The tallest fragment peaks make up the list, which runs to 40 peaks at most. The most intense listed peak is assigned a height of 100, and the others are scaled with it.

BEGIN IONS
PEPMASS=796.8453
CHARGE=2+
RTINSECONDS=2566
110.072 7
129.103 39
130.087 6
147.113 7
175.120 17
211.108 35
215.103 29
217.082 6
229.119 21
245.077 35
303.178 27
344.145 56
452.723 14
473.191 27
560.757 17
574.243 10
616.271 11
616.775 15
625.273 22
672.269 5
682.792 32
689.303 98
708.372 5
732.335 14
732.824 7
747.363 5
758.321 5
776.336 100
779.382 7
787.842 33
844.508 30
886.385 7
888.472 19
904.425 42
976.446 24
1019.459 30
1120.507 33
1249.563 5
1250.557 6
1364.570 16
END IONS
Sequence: [Acetyl]-SVDETDKSPC[Carbamidomethyl]EAGR - secure
Modifications: acetylation on the N-terminus and carbamidomethylation on C10
Error: -1.5 ppm
Matched intensity: 83%
Cleavages seen: 10 of 13
Protein: Cordon-bleu protein-like 1 (COBLL1, Q53SF7)
Fragment matches:
m/z 175.120: y1+
m/z 211.108: b2-H2O+
m/z 215.103: internal VD
m/z 217.082: internal TD
m/z 229.119: b2+
m/z 245.077: internal DE
m/z 303.178: y3+
m/z 344.145: b3+
m/z 452.723: y8++
m/z 473.191: b4+
m/z 560.757: y10++
m/z 574.243: b5+
m/z 616.271: y11-H2O++
m/z 616.775: y11-H2O++ M+1
m/z 625.273: y11++
m/z 672.269: y6-NH3+
m/z 682.792: y12++
m/z 689.303: y6+
m/z 732.335: y13++
m/z 758.321: y7-H2O+
m/z 776.336: y7+
m/z 787.842: prec-H2O++
m/z 886.385: b8-H2O+
m/z 904.425: y8+
m/z 1019.459: y9+
m/z 1120.507: y10+
m/z 1249.563: y11+
m/z 1250.557: y11+ M+1
m/z 1364.570: y12+

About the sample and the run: The biological source of the sample is Homo sapiens. Recorded for this sample: material: cell line; strain: TOV112D. Fragmentation = HCD.